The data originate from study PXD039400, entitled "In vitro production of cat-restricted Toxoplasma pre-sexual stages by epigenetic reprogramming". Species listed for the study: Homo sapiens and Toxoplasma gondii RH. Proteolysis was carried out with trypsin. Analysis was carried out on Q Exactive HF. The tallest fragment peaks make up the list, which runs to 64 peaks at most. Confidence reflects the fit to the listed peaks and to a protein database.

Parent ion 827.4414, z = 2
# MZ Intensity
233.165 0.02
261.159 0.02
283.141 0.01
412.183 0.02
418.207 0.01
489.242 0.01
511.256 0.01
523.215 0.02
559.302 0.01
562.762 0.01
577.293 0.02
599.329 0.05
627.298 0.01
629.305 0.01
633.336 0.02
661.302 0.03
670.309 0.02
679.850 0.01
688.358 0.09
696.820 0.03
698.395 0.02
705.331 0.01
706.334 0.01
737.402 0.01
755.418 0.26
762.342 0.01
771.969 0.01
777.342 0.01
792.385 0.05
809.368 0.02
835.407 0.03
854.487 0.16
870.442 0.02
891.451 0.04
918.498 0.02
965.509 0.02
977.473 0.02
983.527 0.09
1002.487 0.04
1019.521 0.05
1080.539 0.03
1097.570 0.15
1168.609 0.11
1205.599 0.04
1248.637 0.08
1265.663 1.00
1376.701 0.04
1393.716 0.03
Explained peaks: 599.329 (y5) | 698.395 (y6) | 755.418 (y7) | 854.487 (y8) | 983.527 (y9) | 1097.570 (y10) | 1168.609 (y11) | 1265.663 (y12) | 633.336 (y12^2+) | 1393.716 (y13) | 261.159 (b2) | 737.402 (y7-H2O) | 965.509 (y9-H2O) | 1080.539 (y10-NH3) | 1248.637 (y12-NH3) | 1376.701 (y13-NH3) | 688.358 (b13-NH3^2+) | 233.165 (a2) | 283.141 (internal PAN) | 412.183 (internal PANE) | 511.256 (internal PANEV)
Matches:
#1 LFQPANEVGVSLHSR | near certain
Mods: none
Calculated monoisotopic mass: 1652.8635 Da
Error: +2.9 ppm
Matched intensity: 79%
Protein: Heat shock protein 90, putative (BN1205_014980, A0A0F7UMP6)
Residues: 441-455
Neutral mass: 1652.868 Da